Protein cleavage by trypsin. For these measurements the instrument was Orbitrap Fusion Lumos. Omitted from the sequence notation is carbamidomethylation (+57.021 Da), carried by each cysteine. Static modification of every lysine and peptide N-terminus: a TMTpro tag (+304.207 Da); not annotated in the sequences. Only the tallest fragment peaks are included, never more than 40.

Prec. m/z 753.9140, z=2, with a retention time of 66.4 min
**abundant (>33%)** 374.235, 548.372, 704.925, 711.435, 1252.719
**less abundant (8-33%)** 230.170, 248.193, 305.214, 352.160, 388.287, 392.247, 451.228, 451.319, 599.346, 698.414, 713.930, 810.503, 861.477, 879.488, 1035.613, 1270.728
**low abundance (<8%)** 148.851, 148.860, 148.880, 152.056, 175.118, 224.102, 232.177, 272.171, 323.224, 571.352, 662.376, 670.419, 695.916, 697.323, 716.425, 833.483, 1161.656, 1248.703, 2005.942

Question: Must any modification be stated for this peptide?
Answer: Yes. Modification entry: phosphorylation on S1.

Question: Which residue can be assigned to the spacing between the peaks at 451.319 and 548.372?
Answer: Gap 97.053: proline (P), residue mass 97.053.

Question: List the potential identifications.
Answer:
  S(ph)PGAVYPK (0.99)

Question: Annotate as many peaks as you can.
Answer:
* 305.214 = whole tag
* 451.319 = y1
* 548.372 = y2
* 599.346 = b4-H3PO4
* 697.323 = b4
* 698.414 = b5-H3PO4
* 704.925 = p-H3PO4²⁺
* 711.435 = y3
* 810.503 = y4
* 861.477 = b6-H3PO4
* 1035.613 = y7